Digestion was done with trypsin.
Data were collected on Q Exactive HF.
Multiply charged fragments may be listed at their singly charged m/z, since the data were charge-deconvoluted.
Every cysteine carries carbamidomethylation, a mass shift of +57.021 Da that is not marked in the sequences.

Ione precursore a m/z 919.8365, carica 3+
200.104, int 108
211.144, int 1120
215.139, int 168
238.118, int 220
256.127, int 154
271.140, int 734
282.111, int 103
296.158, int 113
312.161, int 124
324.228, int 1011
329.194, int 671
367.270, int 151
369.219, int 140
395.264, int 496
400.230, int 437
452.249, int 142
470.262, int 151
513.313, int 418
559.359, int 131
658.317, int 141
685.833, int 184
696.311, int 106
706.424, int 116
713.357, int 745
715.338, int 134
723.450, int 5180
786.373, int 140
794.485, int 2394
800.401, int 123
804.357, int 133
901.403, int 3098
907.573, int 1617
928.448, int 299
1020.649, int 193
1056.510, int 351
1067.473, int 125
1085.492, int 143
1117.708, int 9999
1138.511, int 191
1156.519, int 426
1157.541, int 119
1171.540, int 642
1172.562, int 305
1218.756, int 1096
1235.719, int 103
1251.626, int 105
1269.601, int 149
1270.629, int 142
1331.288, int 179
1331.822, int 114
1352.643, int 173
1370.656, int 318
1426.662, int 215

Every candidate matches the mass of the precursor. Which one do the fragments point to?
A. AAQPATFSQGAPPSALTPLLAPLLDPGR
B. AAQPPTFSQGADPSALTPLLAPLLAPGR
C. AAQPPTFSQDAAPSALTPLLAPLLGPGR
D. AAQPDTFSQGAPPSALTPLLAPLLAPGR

B
In terms of matched b and y ions, the counts are 2 for A, 18 for B, 5 for C and 14 for D.

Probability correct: 99%
Annotation:
200.104	int(AQ)
211.144	int(PL)
215.139	int(LT)
238.118	int(PSA-H2O)
256.127	int(PSA)
271.140	b3
296.158	int(PPT)
312.161	y3-NH3
324.228	int(PLL)
329.194	y3
395.264	int(PLLA)
400.230	y4
470.262	int(PSALT)
513.313	y5
559.359	y11 2+
658.317	int(PPTFSQ)
706.424	y7-NH3
713.357	b7
723.450	y7
794.485	y8
800.401	b8
907.573	y9
928.448	b9
1020.649	y10
1056.510	b11
1117.708	y11
1171.540	b12
1218.756	y12
1331.822	y13
1426.662	b15